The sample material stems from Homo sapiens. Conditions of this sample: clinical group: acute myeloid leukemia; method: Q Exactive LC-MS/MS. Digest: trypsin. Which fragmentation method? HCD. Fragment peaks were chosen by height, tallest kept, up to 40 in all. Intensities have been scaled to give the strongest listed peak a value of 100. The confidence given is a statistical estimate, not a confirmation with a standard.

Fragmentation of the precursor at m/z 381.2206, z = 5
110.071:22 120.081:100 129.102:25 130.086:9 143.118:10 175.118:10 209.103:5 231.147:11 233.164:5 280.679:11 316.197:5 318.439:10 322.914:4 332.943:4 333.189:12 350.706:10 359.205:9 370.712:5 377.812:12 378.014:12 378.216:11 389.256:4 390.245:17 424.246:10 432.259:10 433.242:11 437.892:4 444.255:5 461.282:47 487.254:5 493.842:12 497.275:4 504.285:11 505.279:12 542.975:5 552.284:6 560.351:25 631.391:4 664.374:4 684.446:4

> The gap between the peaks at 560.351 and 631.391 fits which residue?
Taking the difference yields 71.040, in agreement with alanine (A), residue mass 71.037.

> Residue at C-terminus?
The residue is lysine (K).

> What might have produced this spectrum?
KFLDAGHKLNFAVASRK
Chance of being right: 99%
Competing matches: none

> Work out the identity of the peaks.
390.245 is y3+, 461.282 is y4+, 231.147 is y4++, 560.351 is y5+, 280.679 is y5++, 631.391 is y6+, 316.197 is y6++, 424.246 is y11+++, 664.374 is y12++, 505.279 is y14+++, 542.975 is y15+++, 389.256 is b3+, 504.285 is b4+, 129.102 is y1-H2O+, 130.086 is y1-NH3+, 444.255 is y4-NH3+, 487.254 is b4-NH3+, 497.275 is b9-NH3++, 377.812 is precursor-NH3^5, 110.071 is immonium H, 120.081 is immonium F, 378.014 is precursor-NH3^5 isotope, 378.216 is precursor-NH3^5 2nd isotope

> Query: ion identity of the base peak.
m/z 120.081: immonium F, the immonium ion of phenylalanine.

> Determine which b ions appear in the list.
b3 and b4.